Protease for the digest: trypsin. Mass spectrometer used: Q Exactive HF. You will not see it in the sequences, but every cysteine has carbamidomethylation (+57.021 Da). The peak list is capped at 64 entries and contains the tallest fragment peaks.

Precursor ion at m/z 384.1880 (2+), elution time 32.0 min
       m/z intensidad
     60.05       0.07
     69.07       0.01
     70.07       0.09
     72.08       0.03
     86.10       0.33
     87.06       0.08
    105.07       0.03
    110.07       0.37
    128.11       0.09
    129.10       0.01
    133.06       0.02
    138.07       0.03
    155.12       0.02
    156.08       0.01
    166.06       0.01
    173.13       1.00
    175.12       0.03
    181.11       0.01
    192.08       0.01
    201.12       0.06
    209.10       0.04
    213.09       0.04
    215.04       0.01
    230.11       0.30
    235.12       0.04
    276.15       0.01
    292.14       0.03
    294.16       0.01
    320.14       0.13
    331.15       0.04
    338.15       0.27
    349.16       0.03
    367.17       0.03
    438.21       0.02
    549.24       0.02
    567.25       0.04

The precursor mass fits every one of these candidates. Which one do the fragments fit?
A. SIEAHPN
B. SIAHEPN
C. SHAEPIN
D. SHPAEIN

It's A: SIEAHPN.

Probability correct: 0.98
Peaks accounted for: a1 (60.05), immonium P (70.07), immonium L/I (86.10), immonium N (87.06), immonium H (110.07), y1 (133.06), a2 (173.13), int. AH-CO (181.11), b2 (201.12), int. AH (209.10), y2-NH3 (213.09), y2 (230.11), int. HP (235.12), int. EAH-H2O (320.14), int. EAH (338.15), y3-H2O (349.16), y3 (367.17), y4 (438.21), y5-H2O (549.24), y5 (567.25)